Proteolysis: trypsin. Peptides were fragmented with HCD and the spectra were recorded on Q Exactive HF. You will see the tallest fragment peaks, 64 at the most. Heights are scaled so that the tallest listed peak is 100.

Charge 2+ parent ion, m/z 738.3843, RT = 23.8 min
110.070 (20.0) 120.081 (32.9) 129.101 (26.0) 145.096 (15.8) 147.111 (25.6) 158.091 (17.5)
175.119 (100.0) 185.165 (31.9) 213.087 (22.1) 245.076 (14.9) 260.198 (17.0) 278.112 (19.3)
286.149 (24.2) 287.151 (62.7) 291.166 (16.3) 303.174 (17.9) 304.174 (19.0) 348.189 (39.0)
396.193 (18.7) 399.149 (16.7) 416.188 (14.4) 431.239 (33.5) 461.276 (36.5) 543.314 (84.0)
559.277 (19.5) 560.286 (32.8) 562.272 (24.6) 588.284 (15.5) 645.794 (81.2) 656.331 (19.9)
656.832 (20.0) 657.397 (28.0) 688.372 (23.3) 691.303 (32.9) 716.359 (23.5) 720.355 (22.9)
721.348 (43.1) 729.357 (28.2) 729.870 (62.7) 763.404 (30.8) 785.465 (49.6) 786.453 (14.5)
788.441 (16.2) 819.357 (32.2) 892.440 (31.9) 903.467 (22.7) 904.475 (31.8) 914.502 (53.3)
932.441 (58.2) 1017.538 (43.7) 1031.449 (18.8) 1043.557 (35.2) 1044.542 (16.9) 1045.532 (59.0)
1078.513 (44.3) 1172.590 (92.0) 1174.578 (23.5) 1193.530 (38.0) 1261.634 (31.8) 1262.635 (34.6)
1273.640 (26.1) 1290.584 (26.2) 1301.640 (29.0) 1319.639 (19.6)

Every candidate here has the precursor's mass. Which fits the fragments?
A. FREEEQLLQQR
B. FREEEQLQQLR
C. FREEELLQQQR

Result: A, FREEEQLLQQR. Number of matched b and y ions: 15 for A, 12 for B and 12 for C.

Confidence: 99%
Peak annotations: 120.081 is F immonium, 158.091 is y1-NH3, 175.119 is y1, 286.149 is y2-NH3, 287.151 is b2-NH3, 303.174 is y2, 304.174 is b2, 416.188 is b3-NH3, 431.239 is y3, 562.272 is b4, 656.331 is y10-NH3²⁺, 656.832 is y10-NH3²⁺ iso1, 657.397 is y5, 691.303 is b5, 729.870 is p-NH3²⁺, 785.465 is y6, 819.357 is b6, 914.502 is y7, 932.441 is b7, 1017.538 is a8, 1043.557 is y8, 1045.532 is b8, 1172.590 is y9, 1301.640 is b10
Further peaks fit a co-eluting peptide: VSPDGEEGYPGELK (2+), giving 147.111 is y1, 260.198 is y2, 543.314 is y5, 892.440 is y8, 1193.530 is y11, 1290.584 is y12